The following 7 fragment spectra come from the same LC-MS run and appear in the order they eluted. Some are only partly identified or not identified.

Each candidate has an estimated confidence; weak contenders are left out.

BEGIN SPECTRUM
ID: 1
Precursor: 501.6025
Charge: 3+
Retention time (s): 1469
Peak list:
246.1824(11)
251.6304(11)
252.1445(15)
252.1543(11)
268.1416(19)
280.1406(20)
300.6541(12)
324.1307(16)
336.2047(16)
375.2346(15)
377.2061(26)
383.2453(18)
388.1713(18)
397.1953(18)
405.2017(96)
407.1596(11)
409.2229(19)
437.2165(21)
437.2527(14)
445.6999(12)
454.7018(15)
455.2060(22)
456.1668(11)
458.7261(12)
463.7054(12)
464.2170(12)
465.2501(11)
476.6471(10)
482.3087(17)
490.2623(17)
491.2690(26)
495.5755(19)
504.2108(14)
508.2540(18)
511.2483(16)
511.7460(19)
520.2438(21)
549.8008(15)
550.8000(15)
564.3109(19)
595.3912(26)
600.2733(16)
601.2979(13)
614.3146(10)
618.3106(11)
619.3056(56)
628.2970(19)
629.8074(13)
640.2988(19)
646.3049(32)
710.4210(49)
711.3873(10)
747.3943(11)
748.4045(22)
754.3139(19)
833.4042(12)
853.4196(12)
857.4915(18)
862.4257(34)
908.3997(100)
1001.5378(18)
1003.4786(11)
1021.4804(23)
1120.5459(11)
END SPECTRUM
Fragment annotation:
246.1824 y2 +VK
383.2453 y3 +H
482.3087 y4 +V
595.3912 y5 +I
710.4210 y6 +D
857.4915 y7 +F
1001.5378 y9 +GS
549.8008 y10 2+ +P
268.1416 b2 +[Glu->pyro-Glu]-ER
405.2017 b3 +H
251.6304 b4 2+ +P
280.1406 b5 2+ +G
646.3049 b6 +S
397.1953 b7 2+ +F
908.3997 b8 +D
454.7018 b8 2+
1021.4804 b9 +I
511.2483 b9 2+
1120.5459 b10 +V
388.1713 b3-NH3
628.2970 b6-H2O
445.6999 b8-H2O 2+
1003.4786 b9-H2O
377.2061 a3
618.3106 a6
336.2047 VHV internal
407.1596 GSFD internal
504.2108 PGSFD internal
511.7460 b9 2+ M+1
Suggested sequence: [Glu->pyro-Glu]-ERHPGSFDIVHVK
How sure: 0.75
Also possible: none in contention

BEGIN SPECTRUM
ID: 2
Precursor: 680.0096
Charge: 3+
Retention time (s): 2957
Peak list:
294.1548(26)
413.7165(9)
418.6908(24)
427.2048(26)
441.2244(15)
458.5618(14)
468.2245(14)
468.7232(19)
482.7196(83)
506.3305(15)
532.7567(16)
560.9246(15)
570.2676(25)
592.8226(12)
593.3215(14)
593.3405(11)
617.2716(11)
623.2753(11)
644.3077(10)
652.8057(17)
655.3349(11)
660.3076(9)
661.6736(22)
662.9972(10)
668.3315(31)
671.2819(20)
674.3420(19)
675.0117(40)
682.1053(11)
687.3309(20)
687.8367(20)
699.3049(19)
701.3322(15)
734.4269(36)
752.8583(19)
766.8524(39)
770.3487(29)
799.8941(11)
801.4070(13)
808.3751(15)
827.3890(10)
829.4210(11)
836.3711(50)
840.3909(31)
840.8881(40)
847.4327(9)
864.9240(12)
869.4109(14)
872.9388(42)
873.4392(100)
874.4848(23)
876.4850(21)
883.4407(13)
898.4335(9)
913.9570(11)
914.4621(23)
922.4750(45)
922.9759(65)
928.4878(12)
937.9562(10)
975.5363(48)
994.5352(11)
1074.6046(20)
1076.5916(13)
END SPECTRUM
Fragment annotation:
506.3305 y4
734.4269 y6 +PM
874.4848 y8 +GT[Dehydrated]
975.5363 y9 +T
1074.6046 y10 +V
872.9388 y15 2+
922.4750 y16 2+ +V
294.1548 b3 +GHV
441.2244 b4 +F
570.2676 b5 +E
699.3049 b6 +E
836.3711 b7 +H
418.6908 b7 2+
482.7196 b8 2+ +Q
652.8057 b12 2+
701.3322 b13 2+ +P
766.8524 b14 2+ +M
840.3909 b15 2+ +F
592.8226 y11-H2O 2+
593.3215 y11-NH3 2+
913.9570 y16-NH3 2+
937.9562 b17-NH3 2+
808.3751 a7
674.3420 precursor-NH3 3+
840.8881 b15 2+ M+1
914.4621 y16-NH3 2+ M+1
922.9759 y16 2+ M+1
Suggested sequence: GHVFEEHQVTGT[Dehydrated]PMFIVK
How sure: 0.75
Also possible: GHVFEEHQVT[Dehydrated]GTPMFIVK [0.10]
Same sequence; the site is what is uncertain.

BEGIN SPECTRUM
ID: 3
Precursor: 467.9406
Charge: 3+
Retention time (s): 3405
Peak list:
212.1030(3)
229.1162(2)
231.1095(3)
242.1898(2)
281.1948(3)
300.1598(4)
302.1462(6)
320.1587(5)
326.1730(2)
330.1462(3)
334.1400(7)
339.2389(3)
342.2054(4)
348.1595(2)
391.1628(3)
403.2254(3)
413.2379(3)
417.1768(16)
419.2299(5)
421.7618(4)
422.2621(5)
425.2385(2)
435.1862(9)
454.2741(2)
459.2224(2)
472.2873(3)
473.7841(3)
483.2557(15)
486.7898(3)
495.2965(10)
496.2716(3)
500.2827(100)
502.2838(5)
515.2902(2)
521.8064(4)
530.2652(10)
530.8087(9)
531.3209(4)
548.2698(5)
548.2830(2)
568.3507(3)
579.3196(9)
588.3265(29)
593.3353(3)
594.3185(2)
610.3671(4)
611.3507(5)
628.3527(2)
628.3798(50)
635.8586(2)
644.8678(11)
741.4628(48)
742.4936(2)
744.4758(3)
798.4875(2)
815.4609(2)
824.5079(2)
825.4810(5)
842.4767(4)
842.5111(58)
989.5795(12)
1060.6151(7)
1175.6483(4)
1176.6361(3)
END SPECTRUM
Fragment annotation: nothing assigned
Suggested sequence: no confident match

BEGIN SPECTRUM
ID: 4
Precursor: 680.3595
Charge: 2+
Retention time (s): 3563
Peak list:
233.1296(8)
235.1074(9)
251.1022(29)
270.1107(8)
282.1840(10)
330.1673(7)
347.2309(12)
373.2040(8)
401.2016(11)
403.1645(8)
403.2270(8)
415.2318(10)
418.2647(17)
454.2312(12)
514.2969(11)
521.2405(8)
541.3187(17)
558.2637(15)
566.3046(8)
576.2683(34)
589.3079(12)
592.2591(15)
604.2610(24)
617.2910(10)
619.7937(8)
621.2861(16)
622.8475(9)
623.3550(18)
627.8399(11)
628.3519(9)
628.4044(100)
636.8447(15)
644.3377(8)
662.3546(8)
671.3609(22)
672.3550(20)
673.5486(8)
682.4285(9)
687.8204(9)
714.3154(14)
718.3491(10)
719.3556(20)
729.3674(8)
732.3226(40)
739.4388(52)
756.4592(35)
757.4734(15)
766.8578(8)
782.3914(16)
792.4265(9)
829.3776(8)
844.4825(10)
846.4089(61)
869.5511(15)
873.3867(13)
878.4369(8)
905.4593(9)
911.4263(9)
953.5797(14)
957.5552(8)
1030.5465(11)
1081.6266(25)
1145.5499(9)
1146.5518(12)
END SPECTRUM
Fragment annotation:
347.2309 y3 +ISK
418.2647 y4 +A
628.4044 y6 +PL
756.4592 y7 +Q
869.5511 y8 +L
1081.6266 y10 +ET[Dehydrated]
541.3187 y10 2+
622.8475 y11 2+ +Y
604.2610 b5
732.3226 b6 +Q
829.3776 b7 +P
739.4388 y7-NH3
714.3154 b6-H2O
251.1022 a2
576.2683 a5
671.3609 precursor-H2O 2+
282.1840 PLA internal
454.2312 ET[Dehydrated]LQ internal
Suggested sequence: DYET[Dehydrated]LQPLAISK
How sure: 0.55
Also possible: DYE[Dehydrated]TLQPLAISK [0.30]
Same sequence; the site is what is uncertain.

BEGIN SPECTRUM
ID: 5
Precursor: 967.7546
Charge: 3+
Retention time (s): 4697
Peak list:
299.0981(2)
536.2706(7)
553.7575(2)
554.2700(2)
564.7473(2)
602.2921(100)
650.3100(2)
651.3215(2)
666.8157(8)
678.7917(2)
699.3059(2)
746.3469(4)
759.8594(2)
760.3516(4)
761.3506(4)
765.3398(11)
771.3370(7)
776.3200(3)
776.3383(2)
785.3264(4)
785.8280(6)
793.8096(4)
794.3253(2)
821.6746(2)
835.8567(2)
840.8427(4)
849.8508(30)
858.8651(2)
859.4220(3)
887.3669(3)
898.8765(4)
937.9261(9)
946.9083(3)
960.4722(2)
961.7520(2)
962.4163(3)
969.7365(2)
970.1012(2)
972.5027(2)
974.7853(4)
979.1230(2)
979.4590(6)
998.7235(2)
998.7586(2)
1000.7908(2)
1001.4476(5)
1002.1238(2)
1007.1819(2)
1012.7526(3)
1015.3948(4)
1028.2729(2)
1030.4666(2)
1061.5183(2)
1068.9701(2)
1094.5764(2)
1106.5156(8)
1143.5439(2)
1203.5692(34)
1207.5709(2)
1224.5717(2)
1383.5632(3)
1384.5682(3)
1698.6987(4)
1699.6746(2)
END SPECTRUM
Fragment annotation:
536.2706 y4
650.3100 y5 +N
765.3398 y6 +D
1106.5156 y9 +PMI
553.7575 y9 2+
1203.5692 y10 +P
602.2921 y10 2+
666.8157 y11 2+ +E
759.8594 y12 2+ +W
771.3370 b6
1015.3948 b8 +DE
564.7473 b9 2+ +I
1383.5632 b12 +DGT[Dehydrated]
785.3264 b13 2+ +W
1698.6987 b14 +E
849.8508 b14 2+
946.9083 b16 2+ +PP
1068.9701 b18 2+ +MI
776.3200 b13-H2O 2+
840.8427 b14-H2O 2+
961.7520 precursor-H2O 3+
785.8280 b13 2+ M+1
1384.5682 b12 M+1
Suggested sequence: KPEDWDDEIDGT[Dehydrated]WEPPMIDNPEYK
How sure: 0.25
Also possible: KPEDWDDEID[Dehydrated]GTWEPPMIDNPEYK [0.15]
Same sequence; the site is what is uncertain.

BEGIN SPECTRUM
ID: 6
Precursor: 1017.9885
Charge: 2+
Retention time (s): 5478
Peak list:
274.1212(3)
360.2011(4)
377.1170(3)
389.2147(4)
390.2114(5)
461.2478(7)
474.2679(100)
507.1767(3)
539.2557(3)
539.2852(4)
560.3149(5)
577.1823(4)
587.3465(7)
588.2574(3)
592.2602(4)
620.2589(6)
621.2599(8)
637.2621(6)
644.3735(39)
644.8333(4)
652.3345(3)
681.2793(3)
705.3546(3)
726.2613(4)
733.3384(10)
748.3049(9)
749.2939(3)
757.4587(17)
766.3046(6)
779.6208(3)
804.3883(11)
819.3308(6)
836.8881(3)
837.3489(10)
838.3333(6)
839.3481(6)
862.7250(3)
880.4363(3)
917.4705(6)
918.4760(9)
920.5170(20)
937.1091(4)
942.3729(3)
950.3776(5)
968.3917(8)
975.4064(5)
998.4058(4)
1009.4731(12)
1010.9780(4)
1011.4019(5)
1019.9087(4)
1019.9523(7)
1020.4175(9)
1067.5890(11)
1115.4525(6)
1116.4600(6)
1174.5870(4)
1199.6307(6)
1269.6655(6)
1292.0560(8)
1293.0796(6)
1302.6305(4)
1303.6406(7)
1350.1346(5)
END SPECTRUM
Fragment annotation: nothing assigned
Suggested sequence: no confident match

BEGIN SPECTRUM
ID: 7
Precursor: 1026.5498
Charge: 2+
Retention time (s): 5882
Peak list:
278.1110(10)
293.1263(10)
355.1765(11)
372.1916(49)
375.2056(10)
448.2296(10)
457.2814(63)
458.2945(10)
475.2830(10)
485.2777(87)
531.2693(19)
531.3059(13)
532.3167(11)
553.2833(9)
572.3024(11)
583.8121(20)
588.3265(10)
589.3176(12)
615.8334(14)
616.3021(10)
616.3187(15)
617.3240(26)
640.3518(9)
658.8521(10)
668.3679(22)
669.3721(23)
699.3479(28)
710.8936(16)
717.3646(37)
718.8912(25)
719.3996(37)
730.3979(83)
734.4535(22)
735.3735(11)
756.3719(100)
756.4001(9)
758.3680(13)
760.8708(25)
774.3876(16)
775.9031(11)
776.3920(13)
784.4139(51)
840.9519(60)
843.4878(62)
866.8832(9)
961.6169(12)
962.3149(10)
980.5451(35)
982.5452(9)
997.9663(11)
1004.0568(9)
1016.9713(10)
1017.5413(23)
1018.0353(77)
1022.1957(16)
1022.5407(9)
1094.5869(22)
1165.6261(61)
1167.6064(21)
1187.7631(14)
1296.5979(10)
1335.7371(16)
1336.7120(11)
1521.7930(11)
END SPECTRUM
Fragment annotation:
531.3059 y4
730.3979 y6 +AQ
843.4878 y7 +L
980.5451 y8 +H
1094.5869 y9 +N
1165.6261 y10 +A
1335.7371 y12 +GI
668.3679 y12 2+
718.8912 y13 2+ +T
784.4139 y14 2+ +M
840.9519 y15 2+ +I
372.1916 b3 +[Glu->pyro-Glu]-EFL
485.2777 b4 +I
616.3187 b5 +M
717.3646 b6 +T
774.3876 b7 +G
1521.7930 b14
775.9031 y14-NH3 2+
756.3719 b7-H2O
457.2814 a4
588.3265 a5
1017.5413 precursor-H2O 2+
1018.0353 precursor-NH3 2+
719.3996 y13 2+ M+1
Suggested sequence: [Glu->pyro-Glu]-EFLIMTGIANHLAQGWIR
How sure: 0.75
Also possible: none in contention

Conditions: Sampled organism(s): Adineta vaga. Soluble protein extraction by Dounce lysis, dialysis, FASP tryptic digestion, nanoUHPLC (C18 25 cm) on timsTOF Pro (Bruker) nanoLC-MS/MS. Sample details: material: whole animal soluble protein extract. The enzyme used for digestion was trypsin. The measurements were made on timsTOF Pro.